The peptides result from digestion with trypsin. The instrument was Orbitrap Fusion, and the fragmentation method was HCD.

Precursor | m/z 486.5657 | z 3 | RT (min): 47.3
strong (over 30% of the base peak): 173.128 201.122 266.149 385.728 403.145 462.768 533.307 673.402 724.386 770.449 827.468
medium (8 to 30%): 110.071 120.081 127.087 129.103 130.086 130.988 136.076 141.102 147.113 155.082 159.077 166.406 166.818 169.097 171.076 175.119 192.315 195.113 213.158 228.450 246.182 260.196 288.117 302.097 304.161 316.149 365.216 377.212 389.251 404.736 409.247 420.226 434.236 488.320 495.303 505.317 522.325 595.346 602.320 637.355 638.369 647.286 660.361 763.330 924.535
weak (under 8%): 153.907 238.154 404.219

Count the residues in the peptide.
Number of residues: 13.

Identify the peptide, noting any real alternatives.
SITGEDMSDIYVK
Confidence in the match: 99%

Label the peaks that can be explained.
173.128  a2
724.386  y6
201.122  b2
403.145  internal TGED
637.355  y5
147.113  y1
522.325  y4
136.076  immonium Y
130.086  y1-NH3
246.182  y2
316.149  internal SDI
288.117  internal TGE
129.103  y1-H2O
302.097  internal GED
409.247  y3

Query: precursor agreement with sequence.
The mass error is -0.2 ppm, as the calculated m/z is 486.5658.

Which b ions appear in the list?
b2.

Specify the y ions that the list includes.
y1, y2, y3, y4, y5 and y6.